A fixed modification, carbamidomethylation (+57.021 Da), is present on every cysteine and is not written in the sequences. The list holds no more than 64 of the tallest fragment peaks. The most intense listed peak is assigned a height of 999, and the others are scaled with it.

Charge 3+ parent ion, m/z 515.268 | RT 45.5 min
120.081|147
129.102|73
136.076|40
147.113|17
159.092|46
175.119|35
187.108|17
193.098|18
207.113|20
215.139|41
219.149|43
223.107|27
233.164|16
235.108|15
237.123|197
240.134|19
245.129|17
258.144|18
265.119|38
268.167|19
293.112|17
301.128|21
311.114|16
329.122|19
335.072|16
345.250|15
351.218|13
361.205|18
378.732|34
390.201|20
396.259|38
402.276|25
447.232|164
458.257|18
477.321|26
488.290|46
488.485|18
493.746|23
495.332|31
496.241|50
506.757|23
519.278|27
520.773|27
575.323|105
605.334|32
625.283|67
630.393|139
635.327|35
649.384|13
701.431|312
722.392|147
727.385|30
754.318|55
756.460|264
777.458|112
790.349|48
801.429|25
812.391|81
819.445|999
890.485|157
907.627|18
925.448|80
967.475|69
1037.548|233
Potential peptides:
1. TYEIFAPFKGTGGR, probability 99%
Formula: C72H106N18O20; Share of listed intensity explained: 52%; Bond coverage: 8 of 13; Observed mass: 1542.782 Da
Ion assignments: [(120.081, "imm(F)"), (136.076, "imm(Y)"), (175.119, "y1"), (237.123, "a2"), (245.129, "int PF"), (265.119, "b2"), (293.112, "int YE"), (390.201, "int EIF"), (447.232, "y5"), (519.278, "y10 2+"), (575.323, "y6"), (722.392, "y7"), (801.429, "y8-H2O"), (819.445, "y8"), (890.485, "y9"), (1037.548, "y10")]

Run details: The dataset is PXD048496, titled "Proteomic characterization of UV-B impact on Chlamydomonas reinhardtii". The biological material was derived from Chlamydomonas reinhardtii. The sample: material: cells, membrane-enriched pellet; treatment: control (UV-B blocked); time: 16 h; medium: High Salt Medium. The proteins were cleaved with trypsin. Measured on Q Exactive HF.